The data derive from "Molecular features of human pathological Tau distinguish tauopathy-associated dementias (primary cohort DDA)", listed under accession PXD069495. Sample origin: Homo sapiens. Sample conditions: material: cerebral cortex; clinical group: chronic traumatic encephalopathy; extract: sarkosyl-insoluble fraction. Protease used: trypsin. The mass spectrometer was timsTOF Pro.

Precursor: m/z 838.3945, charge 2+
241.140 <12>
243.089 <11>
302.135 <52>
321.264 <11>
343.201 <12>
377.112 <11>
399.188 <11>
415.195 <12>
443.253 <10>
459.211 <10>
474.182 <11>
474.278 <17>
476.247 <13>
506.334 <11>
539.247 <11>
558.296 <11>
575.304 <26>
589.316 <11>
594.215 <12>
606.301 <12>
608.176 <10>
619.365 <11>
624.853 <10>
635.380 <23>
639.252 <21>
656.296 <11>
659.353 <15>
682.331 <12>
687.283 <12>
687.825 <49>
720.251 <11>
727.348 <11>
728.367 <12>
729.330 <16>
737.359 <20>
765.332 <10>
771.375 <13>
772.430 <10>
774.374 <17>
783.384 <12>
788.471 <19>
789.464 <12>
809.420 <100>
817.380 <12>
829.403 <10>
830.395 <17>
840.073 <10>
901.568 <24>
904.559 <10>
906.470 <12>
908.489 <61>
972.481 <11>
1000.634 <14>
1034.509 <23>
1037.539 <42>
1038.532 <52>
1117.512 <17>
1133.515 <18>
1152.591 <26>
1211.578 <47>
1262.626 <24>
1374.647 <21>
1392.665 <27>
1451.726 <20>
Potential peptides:
#1 SDVYC(+71.04)EVC(+71.04)EFLVK (0.99)
Modified residues: propionamide on C5 and propionamide on C8 | Mass error: +6.6 ppm | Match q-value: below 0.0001 | Protein: Prosaposin (PSAP, P07602) | Taxon: Homo sapiens | Neutral mass: 1674.774 Da | Order taken from the database: S1-D2, F10-K13
Fragment matches: b(3)+ 302.14 | y(4)+ 506.33 | y(9)++ 606.30 | y(5)+ 635.38 | b(5)+ 639.25 | y(10)++ 687.83 | y(11)-H2O++ 728.37 | y(11)++ 737.36 | y(6)+ 809.42 | y(7)+ 908.49 | y(8)+ 1037.54 | y(9)+ 1211.58 | y(10)+ 1374.65